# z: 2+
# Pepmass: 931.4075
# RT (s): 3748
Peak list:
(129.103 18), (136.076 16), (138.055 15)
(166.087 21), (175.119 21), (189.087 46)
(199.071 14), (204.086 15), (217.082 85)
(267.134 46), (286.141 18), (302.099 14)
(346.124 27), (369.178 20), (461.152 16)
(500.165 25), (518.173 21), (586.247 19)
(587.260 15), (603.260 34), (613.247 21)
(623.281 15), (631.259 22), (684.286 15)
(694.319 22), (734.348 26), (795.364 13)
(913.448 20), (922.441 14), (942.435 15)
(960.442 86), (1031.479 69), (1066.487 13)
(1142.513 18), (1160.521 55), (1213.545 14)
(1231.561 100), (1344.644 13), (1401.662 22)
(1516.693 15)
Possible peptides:
* SEEDGLAEAPEHGTTATF 0.99
Modifications: none
Cleavages seen: 11 of 17
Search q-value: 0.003
Source protein: Proprotein convertase subtilisin/kexin type 9 (PCSK9, Q8NBP7)
Taxon: Homo sapiens
Specificity: one end was not made by the enzyme
Fragment assignments: 166.087 (y1), 189.087 (a2), 199.071 (b2-H2O), 217.082 (b2), 267.134 (y2), 286.141 (internal-DGL), 302.099 (internal-EDG), 346.124 (b3), 369.178 (internal-AEAP), 461.152 (b4), 500.165 (b5-H2O), 518.173 (b5), 603.260 (a6), 613.247 (b6-H2O), 623.281 (internal-PEHGTT), 631.259 (b6), 684.286 (b7-H2O), 734.348 (y7), 942.435 (y9-H2O), 960.442 (y9), 1031.479 (y10), 1142.513 (y11-H2O), 1160.521 (y11), 1213.545 (y12-H2O), 1231.561 (y12), 1344.644 (y13), 1401.662 (y14), 1516.693 (y15)

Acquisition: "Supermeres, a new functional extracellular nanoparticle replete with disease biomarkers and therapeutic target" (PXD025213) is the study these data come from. The sample comes from Homo sapiens. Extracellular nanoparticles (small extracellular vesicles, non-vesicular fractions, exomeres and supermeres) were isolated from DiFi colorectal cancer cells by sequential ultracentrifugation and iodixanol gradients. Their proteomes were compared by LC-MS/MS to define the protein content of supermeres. Protease used: trypsin. Measured on Q Exactive Plus (HCD).